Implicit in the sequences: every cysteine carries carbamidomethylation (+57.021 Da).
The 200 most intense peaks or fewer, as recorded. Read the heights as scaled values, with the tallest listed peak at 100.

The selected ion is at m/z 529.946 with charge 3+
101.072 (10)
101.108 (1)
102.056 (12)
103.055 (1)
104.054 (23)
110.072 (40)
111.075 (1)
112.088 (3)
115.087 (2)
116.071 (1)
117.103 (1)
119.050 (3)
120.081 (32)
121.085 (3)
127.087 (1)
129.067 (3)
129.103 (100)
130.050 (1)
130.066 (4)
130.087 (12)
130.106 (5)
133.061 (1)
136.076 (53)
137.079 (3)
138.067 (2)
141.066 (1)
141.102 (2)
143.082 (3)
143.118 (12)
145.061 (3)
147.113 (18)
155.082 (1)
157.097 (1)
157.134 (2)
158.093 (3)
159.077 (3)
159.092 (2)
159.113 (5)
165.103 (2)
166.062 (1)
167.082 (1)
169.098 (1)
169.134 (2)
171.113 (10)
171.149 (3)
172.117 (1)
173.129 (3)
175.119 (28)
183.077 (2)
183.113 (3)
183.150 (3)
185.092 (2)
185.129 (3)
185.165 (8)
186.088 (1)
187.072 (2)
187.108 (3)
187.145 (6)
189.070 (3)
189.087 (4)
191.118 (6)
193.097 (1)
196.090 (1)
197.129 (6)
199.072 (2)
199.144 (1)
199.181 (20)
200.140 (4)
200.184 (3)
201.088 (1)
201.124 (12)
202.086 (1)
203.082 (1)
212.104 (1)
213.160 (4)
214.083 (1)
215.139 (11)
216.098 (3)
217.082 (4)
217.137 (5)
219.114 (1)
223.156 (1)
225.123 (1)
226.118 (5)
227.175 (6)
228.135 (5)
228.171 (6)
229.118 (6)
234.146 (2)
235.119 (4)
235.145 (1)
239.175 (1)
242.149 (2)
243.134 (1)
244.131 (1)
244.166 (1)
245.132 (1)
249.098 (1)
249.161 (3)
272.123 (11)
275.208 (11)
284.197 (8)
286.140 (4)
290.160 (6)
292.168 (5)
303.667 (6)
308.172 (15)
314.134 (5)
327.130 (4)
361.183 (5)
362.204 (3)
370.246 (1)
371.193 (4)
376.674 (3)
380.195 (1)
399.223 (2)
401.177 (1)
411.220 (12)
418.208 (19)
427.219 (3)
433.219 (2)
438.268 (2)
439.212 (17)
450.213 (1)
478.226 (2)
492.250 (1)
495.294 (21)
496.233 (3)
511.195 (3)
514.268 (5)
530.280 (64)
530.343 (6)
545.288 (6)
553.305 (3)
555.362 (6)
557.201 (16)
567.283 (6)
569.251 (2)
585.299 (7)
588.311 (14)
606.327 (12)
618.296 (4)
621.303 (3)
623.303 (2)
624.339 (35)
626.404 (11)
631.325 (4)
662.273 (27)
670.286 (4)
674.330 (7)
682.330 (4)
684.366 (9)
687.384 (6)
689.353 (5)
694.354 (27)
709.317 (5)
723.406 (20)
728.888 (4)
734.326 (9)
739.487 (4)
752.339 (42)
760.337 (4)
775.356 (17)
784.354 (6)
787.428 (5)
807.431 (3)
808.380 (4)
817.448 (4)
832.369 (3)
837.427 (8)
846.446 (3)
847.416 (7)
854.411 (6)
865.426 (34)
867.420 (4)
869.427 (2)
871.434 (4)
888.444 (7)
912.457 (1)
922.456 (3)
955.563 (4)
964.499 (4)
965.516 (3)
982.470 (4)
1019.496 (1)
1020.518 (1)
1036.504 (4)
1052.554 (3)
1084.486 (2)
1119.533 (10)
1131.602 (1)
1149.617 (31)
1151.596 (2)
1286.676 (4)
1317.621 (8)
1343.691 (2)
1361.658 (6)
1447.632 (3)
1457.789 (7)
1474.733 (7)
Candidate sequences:
#1 MGLHPSEIVEGYKK (99%)
Protein match: CCT-theta (Tb10.6k15.2330, Q38AE5)
Location: 115-128
Measured neutral mass: 1586.816 Da
Ion assignments:
m/z 147.11: y1
m/z 275.21: y2
m/z 438.27: y3
m/z 495.29: y4
m/z 624.34: y5
m/z 723.41: y6
m/z 362.20: y6²⁺
m/z 1052.55: y9
m/z 1149.62: y10
m/z 1286.68: y11
m/z 728.89: y13²⁺
m/z 189.07: b2
m/z 439.21: b4
m/z 623.30: b6
m/z 752.34: b7
m/z 376.67: b7²⁺
m/z 865.43: b8
m/z 433.22: b8²⁺
m/z 964.50: b9
m/z 129.10: y1-H2O
m/z 130.09: y1-NH3
m/z 606.33: y5-H2O
m/z 303.67: y5-H2O²⁺
m/z 1131.60: y10-H2O
m/z 734.33: b7-H2O
m/z 847.42: b8-H2O
m/z 411.22: a4
m/z 837.43: a8
m/z 286.14: int. VEG
m/z 308.17: int. GLH
m/z 314.13: int. PSE
m/z 399.22: int. IVEG
m/z 427.22: int. PSEI
m/z 101.11: immonium K
m/z 102.06: immonium E
m/z 104.05: immonium M
m/z 110.07: immonium H
m/z 136.08: immonium Y
m/z 111.08: immonium H 13C
m/z 137.08: immonium Y 13C

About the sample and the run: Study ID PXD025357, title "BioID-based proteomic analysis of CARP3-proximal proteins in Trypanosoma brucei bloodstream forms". The sample originates from Trypanosoma brucei. Recorded for this sample: material: cells; time: bloodstream form. Peptides were generated by digestion with trypsin. Data acquired on Q Exactive. Where isotope peaks gave a fragment's charge, it was converted to its singly charged m/z.